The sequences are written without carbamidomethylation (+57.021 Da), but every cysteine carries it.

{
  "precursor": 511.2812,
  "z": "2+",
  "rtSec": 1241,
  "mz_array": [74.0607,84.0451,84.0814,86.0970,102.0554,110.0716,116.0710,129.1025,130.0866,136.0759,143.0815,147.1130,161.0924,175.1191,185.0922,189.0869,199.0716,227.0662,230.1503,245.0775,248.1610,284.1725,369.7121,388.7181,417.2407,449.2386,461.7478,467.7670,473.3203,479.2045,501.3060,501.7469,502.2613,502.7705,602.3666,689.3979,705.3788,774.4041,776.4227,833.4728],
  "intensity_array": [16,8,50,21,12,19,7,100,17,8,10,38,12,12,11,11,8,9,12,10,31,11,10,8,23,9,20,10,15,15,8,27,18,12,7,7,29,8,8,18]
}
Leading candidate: STKNETITK
Assignment confidence: confident, 99%
Mods: none
Chemical formula: C42H76N12O17
Calculated mass: 1020.5451 Da
Precursor mass error: +2.6 ppm
Explained intensity: 62%
Backbone bonds with an ion: 5 of 8
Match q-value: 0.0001
Taxon: Homo sapiens
Precursor neutral mass: 1020.548 Da
Interpreted peaks:
* 74.06 = imm T
* 84.05 = imm E-H2O
* 84.08 = imm K-NH3
* 86.10 = imm L/I
* 102.06 = imm E
* 129.10 = y1-H2O+
* 130.09 = y1-NH3+
* 147.11 = y1+
* 161.09 = a2+
* 189.09 = b2+
* 230.15 = y2-H2O+
* 248.16 = y2+
* 417.24 = y7++
* 467.77 = y8++
* 502.77 = parent-NH3++
* 705.38 = y6+
* 774.40 = b7+
* 833.47 = y7+

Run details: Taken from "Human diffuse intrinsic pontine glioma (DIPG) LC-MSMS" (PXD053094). The biological material was derived from Homo sapiens. Conditions of this sample: material: anti-Flag immunoprecipitate from whole-cell lysate; extract: Flag affinity pull-down, SDS-PAGE gel bands. Digestion: trypsin. Run on Q Exactive HF, fragmented with HCD.